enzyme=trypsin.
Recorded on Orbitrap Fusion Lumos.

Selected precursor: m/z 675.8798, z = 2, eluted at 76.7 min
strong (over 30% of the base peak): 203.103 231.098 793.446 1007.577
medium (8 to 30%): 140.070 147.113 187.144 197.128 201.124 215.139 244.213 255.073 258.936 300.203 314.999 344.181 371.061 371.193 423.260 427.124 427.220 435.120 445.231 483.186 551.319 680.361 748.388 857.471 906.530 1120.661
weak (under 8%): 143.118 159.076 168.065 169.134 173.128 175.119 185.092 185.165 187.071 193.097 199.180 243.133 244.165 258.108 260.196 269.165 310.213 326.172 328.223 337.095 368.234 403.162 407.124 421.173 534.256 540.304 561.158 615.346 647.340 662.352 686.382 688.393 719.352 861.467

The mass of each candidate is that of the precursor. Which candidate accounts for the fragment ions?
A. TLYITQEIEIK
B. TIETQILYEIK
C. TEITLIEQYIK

Answer: C
Matches (b and y ions) = 3 for A, 8 for B and 12 for C.

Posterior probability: 0.99
Labelled peaks:
147.113  y1+
260.196  y2+
423.260  y3+
551.319  y4+
680.361  y5+
793.446  y6+
906.530  y7+
1007.577  y8+
1120.661  y9+
231.098  b2+
344.181  b3+
445.231  b4+
662.352  y5-H2O+
326.172  b3-H2O+
427.220  b4-H2O+
540.304  b5-H2O+
203.103  a2+
187.144  int IT-CO
197.128  int IT-H2O
215.139  int IT
243.133  int EI
258.108  int EQ
310.213  int ITL-H2O
328.223  int ITL
371.193  int IEQ
403.162  int EQY-H2O
421.173  int EQY
534.256  int IEQY